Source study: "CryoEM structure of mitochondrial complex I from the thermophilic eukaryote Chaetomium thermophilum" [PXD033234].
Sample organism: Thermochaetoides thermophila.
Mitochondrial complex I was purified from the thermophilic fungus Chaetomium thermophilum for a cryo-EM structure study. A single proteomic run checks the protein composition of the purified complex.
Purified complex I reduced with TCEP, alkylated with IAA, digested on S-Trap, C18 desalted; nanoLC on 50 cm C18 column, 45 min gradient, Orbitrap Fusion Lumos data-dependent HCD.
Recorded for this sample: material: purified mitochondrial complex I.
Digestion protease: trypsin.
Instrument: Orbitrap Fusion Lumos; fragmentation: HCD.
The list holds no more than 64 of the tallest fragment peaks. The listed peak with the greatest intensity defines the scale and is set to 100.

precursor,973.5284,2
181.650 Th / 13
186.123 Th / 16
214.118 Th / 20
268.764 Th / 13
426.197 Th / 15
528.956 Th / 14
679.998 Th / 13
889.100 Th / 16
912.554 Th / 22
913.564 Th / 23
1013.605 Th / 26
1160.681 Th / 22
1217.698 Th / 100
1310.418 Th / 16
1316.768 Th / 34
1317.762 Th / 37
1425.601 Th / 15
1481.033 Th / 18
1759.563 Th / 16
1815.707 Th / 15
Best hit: NVTEWVGFTGAAVVNILR
Probability correct: 90%
Chemical formula: C89H140N24O25 | Theoretical neutral mass: 1945.0421 Da | Error: +0.1 ppm | Share of listed intensity explained: 68%
Assignments:
181.650 Th / 13 "?"
186.123 Th / 16 "a2"
214.118 Th / 20 "b2"
268.764 Th / 13 "?"
426.197 Th / 15 "b4-H2O"
528.956 Th / 14 "?"
679.998 Th / 13 "?"
889.100 Th / 16 "?"
912.554 Th / 22 "y9"
913.564 Th / 23 "y9 isotope"
1013.605 Th / 26 "y10"
1160.681 Th / 22 "y11"
1217.698 Th / 100 "y12"
1310.418 Th / 16 "?"
1316.768 Th / 34 "y13"
1317.762 Th / 37 "y13 isotope"
1425.601 Th / 15 "?"
1481.033 Th / 18 "?"
1759.563 Th / 16 "?"
1815.707 Th / 15 "?"